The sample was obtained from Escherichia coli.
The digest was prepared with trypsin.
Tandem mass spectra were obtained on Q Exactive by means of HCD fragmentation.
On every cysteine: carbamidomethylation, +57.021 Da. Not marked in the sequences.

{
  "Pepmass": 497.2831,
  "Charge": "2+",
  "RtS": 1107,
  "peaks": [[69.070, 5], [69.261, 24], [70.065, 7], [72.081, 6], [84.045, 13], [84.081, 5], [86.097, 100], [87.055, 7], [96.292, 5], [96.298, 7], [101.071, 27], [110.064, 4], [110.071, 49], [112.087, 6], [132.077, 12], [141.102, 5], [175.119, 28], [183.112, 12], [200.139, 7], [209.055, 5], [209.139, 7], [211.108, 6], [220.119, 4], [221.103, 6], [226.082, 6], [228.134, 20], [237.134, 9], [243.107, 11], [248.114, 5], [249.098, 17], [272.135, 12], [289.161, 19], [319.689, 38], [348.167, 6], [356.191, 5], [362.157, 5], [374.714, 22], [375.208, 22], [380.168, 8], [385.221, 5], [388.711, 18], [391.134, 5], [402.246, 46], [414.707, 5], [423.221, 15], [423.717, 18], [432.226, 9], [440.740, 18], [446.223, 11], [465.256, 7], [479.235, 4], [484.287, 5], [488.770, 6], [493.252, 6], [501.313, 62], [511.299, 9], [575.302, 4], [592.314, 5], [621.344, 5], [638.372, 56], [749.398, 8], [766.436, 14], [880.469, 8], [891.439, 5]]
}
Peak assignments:
175.119 → y1 +R
289.161 → y2 +N
402.246 → y3 +I
501.313 → y4 +V
638.372 → y5 +H
319.689 → y5^2
766.436 → y6 +Q
880.469 → y7 +N
440.740 → y7^2
228.134 → b2 +IN
356.191 → b3 +Q
493.252 → b4 +H
592.314 → b5 +V
272.135 → y2-NH3
385.221 → y3-NH3
484.287 → y4-NH3
621.344 → y5-NH3
749.398 → y6-NH3
375.208 → y6-NH3^2
432.226 → y7-NH3^2
211.108 → b2-NH3
200.139 → a2
465.256 → a4
488.770 → parent-NH3^2
209.139 → internal-HV-CO
237.134 → internal-HV
243.107 → internal-NQ
380.168 → internal-NQH
479.235 → internal-NQHV
72.081 → immonium V
84.045 → immonium Q-NH3
86.097 → immonium L/I
87.055 → immonium N
101.071 → immonium Q
110.071 → immonium H
112.087 → immonium R-NH3
Peptide call: INQHVINR [high]
Modified residues: none
Monoisotopic mass: 992.5516 Da
Mass error: +0.1 ppm
Share of listed intensity explained: 73%
Cleavages seen: 7 of 7
Organism: Escherichia coli
Neutral mass: 992.552 Da
Order taken from the database: none